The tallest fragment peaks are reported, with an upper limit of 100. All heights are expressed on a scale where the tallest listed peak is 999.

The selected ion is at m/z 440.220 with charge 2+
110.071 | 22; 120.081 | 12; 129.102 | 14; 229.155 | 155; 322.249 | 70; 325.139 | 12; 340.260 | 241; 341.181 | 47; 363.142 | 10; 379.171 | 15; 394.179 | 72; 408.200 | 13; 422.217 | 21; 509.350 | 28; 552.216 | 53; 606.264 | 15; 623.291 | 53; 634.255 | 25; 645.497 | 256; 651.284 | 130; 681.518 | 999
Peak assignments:
| m/z | ion |
|---|---|
| 229.155 | y2 |
| 552.216 | b5 |
| 651.284 | b6 |
| 363.142 | b3-H2O |
| 634.255 | b6-NH3 |
| 623.291 | a6 |
| 110.071 | imm H |
ID: NEHGNVPL - 90%
Modified residues: none | Calculated mass: 878.4246 Da | Bond coverage: 2 of 7 | Protein: Scaffold protein ILK (ILK, Q13418) | Protein positions: 97-104 | Taxon: Homo sapiens | Order not shown by the fragments: N1-N5, P7-L8

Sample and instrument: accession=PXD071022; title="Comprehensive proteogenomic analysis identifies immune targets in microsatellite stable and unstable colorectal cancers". The analysed material came from Homo sapiens. Sample conditions: material: primary tumor tissue (large intestine); clinical group: colorectal adenocarcinoma; extract: HLA class I peptides (W6/32 immunoprecipitation). Sample preparation did not include digestion with a protease. Acquisition was done on Orbitrap Ascend.